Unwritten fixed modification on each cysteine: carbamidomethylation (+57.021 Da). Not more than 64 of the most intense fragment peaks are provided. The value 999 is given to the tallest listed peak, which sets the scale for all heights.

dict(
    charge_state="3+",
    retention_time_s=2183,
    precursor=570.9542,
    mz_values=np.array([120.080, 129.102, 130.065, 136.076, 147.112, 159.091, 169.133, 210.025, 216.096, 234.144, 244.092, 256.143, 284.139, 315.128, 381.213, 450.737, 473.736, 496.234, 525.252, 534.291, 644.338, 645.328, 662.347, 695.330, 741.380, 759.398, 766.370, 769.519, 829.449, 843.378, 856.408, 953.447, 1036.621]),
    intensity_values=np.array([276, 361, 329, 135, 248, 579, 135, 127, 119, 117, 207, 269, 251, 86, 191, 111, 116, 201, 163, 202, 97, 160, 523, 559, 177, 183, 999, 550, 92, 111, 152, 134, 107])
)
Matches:
1. KYIEQPWAAQDFSK	near certain
Theoretical neutral mass: 1709.8413 Da | Mass error: -0.3 ppm | Share of listed intensity explained: 76% | Bond coverage: 9 of 13 | Observed mass: 1709.841 Da
Peaks accounted for:
y1: 147.112
y2: 234.144
y3: 381.213
y4: 496.234
y6: 695.330
y7: 766.370
y9^2+: 525.252
b4: 534.291
b5: 662.347
b6: 759.398
y1-H2O: 129.102
b5-H2O: 644.338
b5-NH3: 645.328
b6-H2O: 741.380
QD-CO internal: 216.096
QD internal: 244.092
PW-CO internal: 256.143
PW internal: 284.139
AQD internal: 315.128
immonium F: 120.080
immonium Y: 136.076
immonium W: 159.091

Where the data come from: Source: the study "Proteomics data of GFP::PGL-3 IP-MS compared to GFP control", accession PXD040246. Species of origin: Caenorhabditis elegans. The proteins had been digested by trypsin. Spectra were recorded on Orbitrap Exploris 480 using HCD fragmentation.